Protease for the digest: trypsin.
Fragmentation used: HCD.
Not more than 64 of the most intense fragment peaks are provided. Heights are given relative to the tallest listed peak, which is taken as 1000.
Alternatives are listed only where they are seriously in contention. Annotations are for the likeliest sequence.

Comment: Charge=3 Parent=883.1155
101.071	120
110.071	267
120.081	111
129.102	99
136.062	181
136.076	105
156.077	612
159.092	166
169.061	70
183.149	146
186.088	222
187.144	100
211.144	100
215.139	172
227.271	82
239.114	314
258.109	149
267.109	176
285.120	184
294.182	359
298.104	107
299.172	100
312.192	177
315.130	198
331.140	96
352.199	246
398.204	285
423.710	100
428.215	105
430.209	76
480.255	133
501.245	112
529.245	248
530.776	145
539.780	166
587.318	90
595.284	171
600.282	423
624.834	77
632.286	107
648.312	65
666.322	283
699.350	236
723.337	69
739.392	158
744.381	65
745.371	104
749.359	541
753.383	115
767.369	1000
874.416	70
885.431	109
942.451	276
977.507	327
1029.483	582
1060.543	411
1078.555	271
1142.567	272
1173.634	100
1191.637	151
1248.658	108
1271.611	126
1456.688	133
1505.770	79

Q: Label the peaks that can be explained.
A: {"101.071": "immonium Q", "110.071": "immonium H", "156.077": "y1", "159.092": "immonium W", "183.149": "internal PL-CO", "186.088": "internal GQ", "187.144": "internal LT-CO", "211.144": "internal PL", "215.139": "internal LT", "239.114": "b2", "258.109": "internal QE", "267.109": "y2-H2O", "285.120": "y2", "294.182": "internal TPL-H2O", "299.172": "internal LGQ", "312.192": "internal TPL", "315.130": "internal QDA", "331.140": "internal SGW", "352.199": "b3", "398.204": "y3", "423.710": "b8-H2O++", "428.215": "internal LQDA", "430.209": "internal SGWV", "480.255": "b4", "529.245": "y4", "530.776": "b10-H2O++", "539.780": "b10++", "587.318": "b11-H2O++", "595.284": "b5", "600.282": "y5", "624.834": "b12++", "648.312": "b6-H2O", "666.322": "b6", "699.350": "y6", "744.381": "b14-H2O++", "749.359": "b7-H2O", "753.383": "b14++", "767.369": "b7", "885.431": "y7", "942.451": "y8", "977.507": "b9", "1029.483": "y9", "1060.543": "b10-H2O", "1078.555": "b10", "1142.567": "y10", "1173.634": "b11-H2O", "1191.637": "b11", "1248.658": "b12", "1271.611": "y11", "1456.688": "y13", "1505.770": "b14"}

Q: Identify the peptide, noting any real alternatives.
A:
1) THLQDATPLTLGQEISGWVAMLEH (99%)

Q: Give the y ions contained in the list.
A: y1, y2, y3, y4, y5, y6, y7, y8, y9, y10, y11 and y13.

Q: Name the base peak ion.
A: Ion: b7. m/z: 767.369. Corresponds to the first 7 residues (THLQDAT), charge 1+.

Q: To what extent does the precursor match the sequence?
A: m/z calculated: 883.1110. Resulting error: +5.1 ppm.

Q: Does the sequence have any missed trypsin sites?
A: No missed cleavages.